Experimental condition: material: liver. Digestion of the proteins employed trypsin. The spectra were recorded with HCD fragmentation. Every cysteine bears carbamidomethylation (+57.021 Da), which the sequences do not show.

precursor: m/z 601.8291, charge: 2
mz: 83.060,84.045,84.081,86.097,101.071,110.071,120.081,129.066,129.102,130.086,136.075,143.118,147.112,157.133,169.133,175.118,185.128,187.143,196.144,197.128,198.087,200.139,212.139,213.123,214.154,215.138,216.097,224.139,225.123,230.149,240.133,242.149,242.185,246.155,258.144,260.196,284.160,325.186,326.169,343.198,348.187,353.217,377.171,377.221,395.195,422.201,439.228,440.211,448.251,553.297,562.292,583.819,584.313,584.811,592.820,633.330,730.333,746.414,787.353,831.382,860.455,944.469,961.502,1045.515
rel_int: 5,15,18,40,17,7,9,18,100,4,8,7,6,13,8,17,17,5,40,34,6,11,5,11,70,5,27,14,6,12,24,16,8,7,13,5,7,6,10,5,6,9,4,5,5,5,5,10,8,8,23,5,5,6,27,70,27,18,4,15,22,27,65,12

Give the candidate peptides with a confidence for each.
1. QITNIANATTR (confidence 99%)

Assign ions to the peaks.
214.15: a2+
633.33: y6+
961.50: y9+
86.10: Imm-L/I
197.13: int(IT-H2O)
592.82: parent-H2O++
216.10: int(TN)
944.47: y9-NH3+
562.29: y5+
860.46: y8+
746.41: y7+
101.07: a1+
175.12: y1+
185.13: int(IA)
242.15: b2+
84.05: Imm-Q-NH3
224.14: b2-H2O+
157.13: int(IA-CO)
326.17: b3-NH3+
440.21: b4-NH3+
448.25: y4+
553.30: b5-NH3+
225.12: b2-NH3+
325.19: b3-H2O+
198.09: int(TN-H2O)
215.14: int(IT)
439.23: b4-H2O+
187.14: int(IT-CO)
343.20: b3+

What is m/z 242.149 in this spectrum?
m/z 242.149 is labelled b2+, which refers to the first 2 residues (QI), charge 1+.

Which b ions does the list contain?
b2 and b3.